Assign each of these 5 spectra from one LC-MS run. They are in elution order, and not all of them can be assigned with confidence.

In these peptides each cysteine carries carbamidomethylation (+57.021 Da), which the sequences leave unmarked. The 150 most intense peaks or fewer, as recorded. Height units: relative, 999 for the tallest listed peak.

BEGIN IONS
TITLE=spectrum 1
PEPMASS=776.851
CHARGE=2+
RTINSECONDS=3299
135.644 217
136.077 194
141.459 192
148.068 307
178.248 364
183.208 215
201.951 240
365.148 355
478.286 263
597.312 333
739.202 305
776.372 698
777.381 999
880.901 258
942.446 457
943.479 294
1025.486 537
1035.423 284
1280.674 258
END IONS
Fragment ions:
m/z 942.446: y9
m/z 365.148: b3
m/z 1025.486: y10-CH4SO
m/z 136.077: imm. Y
Peptide call: NSYVM(ox)YTSAQSSAK
Chance of being right: 0.40

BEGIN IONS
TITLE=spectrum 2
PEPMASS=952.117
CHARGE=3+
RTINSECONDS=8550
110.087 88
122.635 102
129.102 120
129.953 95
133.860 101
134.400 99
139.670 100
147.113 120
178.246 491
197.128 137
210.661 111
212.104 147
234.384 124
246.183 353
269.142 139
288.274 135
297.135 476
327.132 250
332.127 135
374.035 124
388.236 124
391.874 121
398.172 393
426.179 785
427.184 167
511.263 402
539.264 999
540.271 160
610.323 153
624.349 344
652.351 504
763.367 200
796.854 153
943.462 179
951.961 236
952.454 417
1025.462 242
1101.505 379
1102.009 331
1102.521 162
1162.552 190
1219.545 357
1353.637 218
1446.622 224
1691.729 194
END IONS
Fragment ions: -
Peptide call: unidentified

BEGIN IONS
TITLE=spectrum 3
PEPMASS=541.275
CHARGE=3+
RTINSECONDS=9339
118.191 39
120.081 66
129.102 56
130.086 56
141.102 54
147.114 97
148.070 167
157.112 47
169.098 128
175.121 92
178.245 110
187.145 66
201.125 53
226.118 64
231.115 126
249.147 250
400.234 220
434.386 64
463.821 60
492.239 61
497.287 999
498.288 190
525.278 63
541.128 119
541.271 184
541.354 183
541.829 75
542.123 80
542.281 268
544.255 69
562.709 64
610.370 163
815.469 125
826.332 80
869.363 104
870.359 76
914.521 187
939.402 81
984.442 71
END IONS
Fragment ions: -
Peptide call: unidentified

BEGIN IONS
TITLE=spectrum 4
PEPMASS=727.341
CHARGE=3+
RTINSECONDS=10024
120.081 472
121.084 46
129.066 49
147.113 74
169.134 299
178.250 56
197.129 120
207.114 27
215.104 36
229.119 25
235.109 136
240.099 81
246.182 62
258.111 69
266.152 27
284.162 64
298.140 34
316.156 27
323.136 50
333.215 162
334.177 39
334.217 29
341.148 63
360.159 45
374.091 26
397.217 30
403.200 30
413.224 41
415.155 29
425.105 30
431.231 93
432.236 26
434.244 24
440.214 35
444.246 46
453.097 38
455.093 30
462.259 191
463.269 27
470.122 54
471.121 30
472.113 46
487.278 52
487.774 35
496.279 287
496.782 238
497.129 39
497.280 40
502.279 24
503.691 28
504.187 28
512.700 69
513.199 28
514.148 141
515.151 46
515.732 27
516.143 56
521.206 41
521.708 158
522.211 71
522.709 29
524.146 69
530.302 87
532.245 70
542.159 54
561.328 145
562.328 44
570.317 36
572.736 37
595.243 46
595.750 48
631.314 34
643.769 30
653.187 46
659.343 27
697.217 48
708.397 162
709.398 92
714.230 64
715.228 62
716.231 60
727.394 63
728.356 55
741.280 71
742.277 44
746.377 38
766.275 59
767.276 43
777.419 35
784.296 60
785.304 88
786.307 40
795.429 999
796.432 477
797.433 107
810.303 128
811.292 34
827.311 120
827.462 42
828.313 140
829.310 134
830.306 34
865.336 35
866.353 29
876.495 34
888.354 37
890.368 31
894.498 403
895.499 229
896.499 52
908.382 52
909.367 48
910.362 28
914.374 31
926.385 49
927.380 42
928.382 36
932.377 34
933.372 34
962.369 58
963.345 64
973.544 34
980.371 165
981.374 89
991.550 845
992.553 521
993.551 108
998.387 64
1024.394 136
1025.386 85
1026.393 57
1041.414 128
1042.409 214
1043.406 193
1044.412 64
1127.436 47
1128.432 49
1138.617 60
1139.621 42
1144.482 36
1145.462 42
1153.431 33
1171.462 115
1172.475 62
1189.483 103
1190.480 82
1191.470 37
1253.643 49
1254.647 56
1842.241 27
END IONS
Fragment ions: -
Peptide call: unidentified

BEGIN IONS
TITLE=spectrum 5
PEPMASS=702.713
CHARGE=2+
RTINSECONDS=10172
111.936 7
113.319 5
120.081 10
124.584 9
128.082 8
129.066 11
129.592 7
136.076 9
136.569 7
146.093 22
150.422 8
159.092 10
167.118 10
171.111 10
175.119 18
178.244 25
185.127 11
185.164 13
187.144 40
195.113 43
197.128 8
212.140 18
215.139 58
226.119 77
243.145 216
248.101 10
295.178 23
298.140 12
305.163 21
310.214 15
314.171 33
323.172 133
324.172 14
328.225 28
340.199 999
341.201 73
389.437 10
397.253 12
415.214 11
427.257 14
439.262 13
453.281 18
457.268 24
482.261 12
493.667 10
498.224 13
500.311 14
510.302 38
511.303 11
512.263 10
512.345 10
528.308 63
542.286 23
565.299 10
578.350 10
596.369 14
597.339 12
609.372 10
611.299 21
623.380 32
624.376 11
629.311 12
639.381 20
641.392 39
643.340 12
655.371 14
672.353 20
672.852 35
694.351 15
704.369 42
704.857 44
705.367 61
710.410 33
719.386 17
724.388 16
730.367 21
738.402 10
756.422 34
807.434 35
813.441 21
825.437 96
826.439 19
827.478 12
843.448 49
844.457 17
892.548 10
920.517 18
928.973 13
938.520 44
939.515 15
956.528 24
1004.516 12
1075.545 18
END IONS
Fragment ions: -
Peptide call: unknown

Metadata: The sample comes from Caenorhabditis elegans. The sample: material: whole body; genotype: wild type; treatment: Pseudomonas lurida MYb11; time: 12 h post L4 (young adult); medium: peptone-free medium plates. Proteins were cut into peptides with trypsin. MS/MS on Orbitrap Fusion Lumos, fragmentation by HCD.